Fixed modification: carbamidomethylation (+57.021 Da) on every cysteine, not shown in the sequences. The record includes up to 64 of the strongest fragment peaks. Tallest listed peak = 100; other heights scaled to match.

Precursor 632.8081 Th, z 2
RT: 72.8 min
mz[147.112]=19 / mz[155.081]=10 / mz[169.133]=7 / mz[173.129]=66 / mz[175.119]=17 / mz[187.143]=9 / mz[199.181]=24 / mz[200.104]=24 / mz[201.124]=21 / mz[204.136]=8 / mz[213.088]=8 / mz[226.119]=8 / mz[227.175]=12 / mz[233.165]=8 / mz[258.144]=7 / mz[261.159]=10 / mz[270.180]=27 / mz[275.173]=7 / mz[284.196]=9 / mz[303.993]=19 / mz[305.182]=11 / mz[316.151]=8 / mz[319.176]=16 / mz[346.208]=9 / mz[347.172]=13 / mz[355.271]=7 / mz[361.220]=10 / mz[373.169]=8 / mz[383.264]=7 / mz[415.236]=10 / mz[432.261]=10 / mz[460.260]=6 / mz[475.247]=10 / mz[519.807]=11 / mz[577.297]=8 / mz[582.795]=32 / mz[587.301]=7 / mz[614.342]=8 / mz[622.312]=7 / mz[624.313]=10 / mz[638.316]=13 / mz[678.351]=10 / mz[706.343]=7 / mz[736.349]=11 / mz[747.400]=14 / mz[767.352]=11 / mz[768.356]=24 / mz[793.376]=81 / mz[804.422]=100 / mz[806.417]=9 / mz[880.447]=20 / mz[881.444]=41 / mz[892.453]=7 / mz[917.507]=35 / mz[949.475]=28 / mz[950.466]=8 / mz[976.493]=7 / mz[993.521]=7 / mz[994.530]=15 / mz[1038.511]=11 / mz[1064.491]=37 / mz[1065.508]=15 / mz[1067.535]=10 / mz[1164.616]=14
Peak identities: {"175.119": "y1", "475.247": "y3", "622.312": "y4", "736.349": "y5", "793.376": "y6", "892.453": "y7", "949.475": "y8", "1064.491": "y9", "201.124": "b2", "316.151": "b3", "373.169": "b4", "173.129": "a2"}
Match: SLDGVGNFNWR (99%)
Molecular formula: C56H81N17O17
Precursor mass error: +1.6 ppm
Bonds covered: 8 of 10
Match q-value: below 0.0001
Neutral mass: 1263.602 Da
Stretches of unproven order: S1-L2, N9-W10
Probable co-eluting peptide: GAAFLGLGTDSVR [z=2] - b3 200.104, b4 347.172, y3 361.220, b5 460.260, y5 577.297, y7 747.400, y8 804.422, y9 917.507

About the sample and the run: organism=Bos taurus. Holstein bull calves were fed a high or moderate plane of nutrition for the first 12 weeks of life. Testes parenchyma proteomes were compared to see how early life nutrition affects testicular development. Conditions of this sample: material: testes parenchyma. Protease for the digest: trypsin. Acquisition details: instrument Q Exactive, fragmentation HCD.